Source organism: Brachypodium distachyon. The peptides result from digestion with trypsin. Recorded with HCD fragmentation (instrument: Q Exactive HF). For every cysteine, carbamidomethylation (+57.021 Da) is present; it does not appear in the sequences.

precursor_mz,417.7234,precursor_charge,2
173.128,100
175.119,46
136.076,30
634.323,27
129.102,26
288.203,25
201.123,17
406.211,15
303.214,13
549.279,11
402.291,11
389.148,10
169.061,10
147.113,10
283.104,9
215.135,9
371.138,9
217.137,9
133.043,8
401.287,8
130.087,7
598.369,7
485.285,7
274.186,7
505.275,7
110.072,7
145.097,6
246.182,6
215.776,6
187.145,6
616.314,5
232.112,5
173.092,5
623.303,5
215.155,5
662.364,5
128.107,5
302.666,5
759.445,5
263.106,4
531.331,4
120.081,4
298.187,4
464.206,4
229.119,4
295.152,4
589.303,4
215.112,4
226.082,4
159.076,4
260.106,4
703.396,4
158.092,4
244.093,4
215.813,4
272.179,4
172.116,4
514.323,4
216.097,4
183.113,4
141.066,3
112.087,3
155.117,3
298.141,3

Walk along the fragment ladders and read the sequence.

The precursor sits at m/z 417.7234 with charge 2+, so the neutral mass is 833.432 Da.

y ladder, read from the C-terminal end, beginning with water plus a proton (19.018):
y1 147.113: +128.095 = K
y2 246.182: +99.069 = V
y3 406.211: +160.029 = C(+57.02)
y4 505.275: +99.064 = V
y5 634.323: +129.048 = E
Beyond the last y ion, up to the whole peptide (MH+): 200.12 = a gap consistent with L/I + S, or T + V

The steps fix (200.12 Da)EVCVK, where a mass stands for residues that they leave open.

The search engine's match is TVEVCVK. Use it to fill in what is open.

TV weighs 200.116, for the gap of 200.12.
The peptide's calculated mass is 833.432 Da.

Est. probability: 0.99
Assigned peaks: y1 at 147.11 | y2 at 246.18 | y3 at 406.21 | y4 at 505.28 | y5 at 634.32 | b2 at 201.12 | y1-H2O at 129.10 | y1-NH3 at 130.09 | y5-H2O at 616.31 | b2-H2O at 183.11 | a2 at 173.13 | internal EVC-H2O at 371.14 | internal EVC at 389.15 | imm. C(cam) at 133.04